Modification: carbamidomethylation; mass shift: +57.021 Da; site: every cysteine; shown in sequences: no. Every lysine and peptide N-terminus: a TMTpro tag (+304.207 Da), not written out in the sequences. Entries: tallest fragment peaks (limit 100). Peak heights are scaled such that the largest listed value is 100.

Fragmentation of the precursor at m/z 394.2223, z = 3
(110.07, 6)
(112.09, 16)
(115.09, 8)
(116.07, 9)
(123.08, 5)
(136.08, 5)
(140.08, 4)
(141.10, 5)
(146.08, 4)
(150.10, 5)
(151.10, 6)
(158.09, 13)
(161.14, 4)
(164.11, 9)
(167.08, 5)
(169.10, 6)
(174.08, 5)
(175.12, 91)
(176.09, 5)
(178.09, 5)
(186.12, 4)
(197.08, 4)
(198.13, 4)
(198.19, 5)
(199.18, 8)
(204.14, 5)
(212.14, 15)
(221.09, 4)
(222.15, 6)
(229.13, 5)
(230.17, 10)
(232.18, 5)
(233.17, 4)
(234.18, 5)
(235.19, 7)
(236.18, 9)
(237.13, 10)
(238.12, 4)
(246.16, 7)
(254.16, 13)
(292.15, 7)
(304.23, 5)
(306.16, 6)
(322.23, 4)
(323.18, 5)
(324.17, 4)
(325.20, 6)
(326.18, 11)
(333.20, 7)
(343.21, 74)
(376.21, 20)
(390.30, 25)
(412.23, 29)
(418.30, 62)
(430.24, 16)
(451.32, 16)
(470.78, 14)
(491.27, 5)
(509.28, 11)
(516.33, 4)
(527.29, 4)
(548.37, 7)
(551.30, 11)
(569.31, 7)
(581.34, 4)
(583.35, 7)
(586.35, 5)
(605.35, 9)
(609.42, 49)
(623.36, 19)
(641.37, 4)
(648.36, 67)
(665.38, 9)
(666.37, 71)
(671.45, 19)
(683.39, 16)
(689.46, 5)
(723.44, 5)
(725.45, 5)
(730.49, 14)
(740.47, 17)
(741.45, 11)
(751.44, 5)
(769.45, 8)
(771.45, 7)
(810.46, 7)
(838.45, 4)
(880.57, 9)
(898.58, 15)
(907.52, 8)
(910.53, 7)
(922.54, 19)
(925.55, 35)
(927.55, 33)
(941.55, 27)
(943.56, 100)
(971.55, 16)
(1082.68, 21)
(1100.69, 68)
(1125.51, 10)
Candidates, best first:
1. LPRS(ph)PAR | 99%
Modifications: phosphorylation on S4; Molecular formula: C42[13C]7H87N14[15N]2O15P; Calculated monoisotopic mass: 1179.6450 Da; Precursor mass error: +0.1 ppm; Observed mass: 1179.645 Da
Peak labels: 112.09 is immonium R-NH3 | 158.09 is y1-NH3+ | 175.12 is y1+ | 229.13 is y2-NH3+ | 246.16 is y2+ | 325.20 is y3-H2O+ | 326.18 is y3-NH3+ | 333.20 is y6-H3PO4++ | 343.21 is y3+ | 390.30 is a1+ | 412.23 is y4-H3PO4+ | 418.30 is b1+ | 665.38 is y6-H3PO4+ | 671.45 is b3+ | 740.47 is b4-H3PO4+ | 810.46 is a4+ | 838.45 is b4+

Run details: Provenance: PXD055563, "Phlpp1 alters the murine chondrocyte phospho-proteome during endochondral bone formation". The analysed material came from Mus musculus. Sample details: material: chondrocytes; extract: phosphopeptide enriched (Fe-NTA); fraction: 11. Digestion protease: trypsin. Instrument: Orbitrap Fusion Lumos.